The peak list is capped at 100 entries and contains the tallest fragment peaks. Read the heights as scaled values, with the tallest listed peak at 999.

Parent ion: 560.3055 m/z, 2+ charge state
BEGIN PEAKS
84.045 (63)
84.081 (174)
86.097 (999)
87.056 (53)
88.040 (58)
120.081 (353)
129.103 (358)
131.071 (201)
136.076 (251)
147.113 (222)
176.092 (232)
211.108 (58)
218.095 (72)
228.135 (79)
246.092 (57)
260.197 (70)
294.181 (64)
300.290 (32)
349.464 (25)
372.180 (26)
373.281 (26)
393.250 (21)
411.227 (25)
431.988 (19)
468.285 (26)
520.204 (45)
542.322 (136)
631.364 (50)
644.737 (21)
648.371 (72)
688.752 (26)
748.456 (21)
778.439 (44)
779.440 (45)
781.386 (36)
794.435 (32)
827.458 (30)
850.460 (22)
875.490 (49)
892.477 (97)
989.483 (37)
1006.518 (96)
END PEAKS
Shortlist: {"INNFEEILK": "99%"}
PTMs: none
Formula: C51H82N12O16
Monoisotopic mass: 1118.5972 Da
Precursor mass error: -0.6 ppm
Bond coverage: 7 of 8
Source protein: Protein PFC0760c (PFC0760c, O77384)
Residues: 2439-2447
Observed mass: 1118.596 Da
Stretches of unproven order: none
Matched peaks:
ion	m/z
y1	147.113
y2	260.197
y3	373.281
y5	631.364
y6	778.439
y7	892.477
y8	1006.518
b2	228.135
y1-H2O	129.103
y8-NH3	989.483
b2-NH3	211.108
EEI internal	372.180
NFEE internal	520.204
Imm-E-H2O	84.045
Imm-K-NH3	84.081
Imm-L/I	86.097
Imm-N	87.056
Imm-F	120.081
y6 13C	779.440

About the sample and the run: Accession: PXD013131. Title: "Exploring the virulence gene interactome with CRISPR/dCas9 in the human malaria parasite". Sample: Plasmodium falciparum 3D7. Conditions of this sample: strain: 3D7. The protein sample was treated with trypsin for digestion. Fragmentation by HCD; spectra measured on Q Exactive HF-X.